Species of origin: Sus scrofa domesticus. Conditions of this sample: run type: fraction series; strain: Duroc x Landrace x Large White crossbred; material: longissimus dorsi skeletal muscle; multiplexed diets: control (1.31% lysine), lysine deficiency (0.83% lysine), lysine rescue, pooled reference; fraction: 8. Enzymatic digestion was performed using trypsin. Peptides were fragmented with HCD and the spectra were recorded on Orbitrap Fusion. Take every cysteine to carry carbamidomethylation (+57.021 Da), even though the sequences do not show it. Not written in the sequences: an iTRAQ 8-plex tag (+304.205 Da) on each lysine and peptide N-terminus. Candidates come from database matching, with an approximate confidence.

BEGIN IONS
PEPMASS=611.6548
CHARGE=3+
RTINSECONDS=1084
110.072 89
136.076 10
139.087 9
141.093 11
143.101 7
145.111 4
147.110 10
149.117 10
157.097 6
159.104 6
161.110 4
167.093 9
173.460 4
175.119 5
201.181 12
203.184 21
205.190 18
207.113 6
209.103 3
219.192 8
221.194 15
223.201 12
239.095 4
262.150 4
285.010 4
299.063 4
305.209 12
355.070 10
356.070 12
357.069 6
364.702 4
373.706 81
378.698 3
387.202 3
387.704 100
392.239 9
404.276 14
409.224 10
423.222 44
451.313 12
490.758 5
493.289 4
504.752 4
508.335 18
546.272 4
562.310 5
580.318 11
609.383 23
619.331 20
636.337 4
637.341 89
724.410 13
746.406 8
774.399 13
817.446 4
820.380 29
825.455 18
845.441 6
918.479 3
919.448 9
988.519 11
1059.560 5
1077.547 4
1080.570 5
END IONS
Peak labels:
b5(2+): 387.704
immonium H: 110.072
b4: 637.341
b6(2+): 423.222
y3: 609.383
b4-H2O: 619.331
y2: 508.335
y5: 825.455
y4: 724.410
b5: 774.399
tag ion: 305.209
y1: 451.313
b3: 580.318
y6: 988.519
immonium Y: 136.076
b1: 392.239
a5: 746.406
b6: 845.441
b3-H2O: 562.310
y7: 1059.560
b2: 493.289
b7(2+): 504.752
b8-H2O(2+): 546.272
a6: 817.446
int. HA: 209.103
b5-H2O(2+): 378.698
Proposed peptides: {"STSGHAYTDTGK": "99%"}
Mods: only the fixed ones
Formula: C64[13C]14H125N21[15N]2O27
Calculated monoisotopic mass: 1831.9526 Da
Mass error: -5.4 ppm
Precursor neutral mass: 1831.943 Da
Specificity: one end was not made by the enzyme